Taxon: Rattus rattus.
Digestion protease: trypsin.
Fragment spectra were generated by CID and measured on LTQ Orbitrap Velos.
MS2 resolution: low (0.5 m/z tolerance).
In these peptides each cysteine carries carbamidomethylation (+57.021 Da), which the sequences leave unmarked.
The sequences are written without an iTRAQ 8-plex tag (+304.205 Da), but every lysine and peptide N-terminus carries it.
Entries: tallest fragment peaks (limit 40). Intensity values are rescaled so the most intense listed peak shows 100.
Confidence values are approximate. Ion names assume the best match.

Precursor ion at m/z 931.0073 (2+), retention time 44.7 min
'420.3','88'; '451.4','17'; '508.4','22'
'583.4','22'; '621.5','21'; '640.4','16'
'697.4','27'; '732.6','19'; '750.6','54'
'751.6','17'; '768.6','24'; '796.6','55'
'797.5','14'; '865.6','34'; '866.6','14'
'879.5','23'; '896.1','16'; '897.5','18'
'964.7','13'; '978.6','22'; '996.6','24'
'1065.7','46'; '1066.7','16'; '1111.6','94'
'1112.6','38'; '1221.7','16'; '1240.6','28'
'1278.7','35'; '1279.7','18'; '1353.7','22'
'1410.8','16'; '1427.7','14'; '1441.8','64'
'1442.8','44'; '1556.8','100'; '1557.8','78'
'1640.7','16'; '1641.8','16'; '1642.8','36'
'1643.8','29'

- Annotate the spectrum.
  b1	420.3
y1	451.4
y2	508.4
b2	583.4
y3	621.5
b3	640.4
b4	697.4
y4-18	732.6
y4	750.6
y4 isotope	751.6
a5	768.6
b5	796.6
b5 isotope	797.5
y5	865.6
y5 isotope	866.6
b6-18	879.5
b6	897.5
y6	964.7
b7-18	978.6
b7	996.6
y7	1065.7
y7 isotope	1066.7
b8	1111.6
b8 isotope	1112.6
y9	1221.7
b9	1240.6
y10	1278.7
y10 isotope	1279.7
b10	1353.7
b11	1410.8
y11	1441.8
y11 isotope	1442.8

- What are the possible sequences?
  DYGGVTVDELGK (prob. 0.99)

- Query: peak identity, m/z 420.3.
  m/z: 420.3 | Ion: b1 | Description: the first residue (D), charge 1+

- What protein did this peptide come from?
  Phosphatidylethanolamine-binding protein 1 (Pebp1, P31044, Rattus norvegicus), residues 28 to 39.

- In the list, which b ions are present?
  b1, b2, b3, b4, b5, b6, b7, b8, b9, b10 and b11.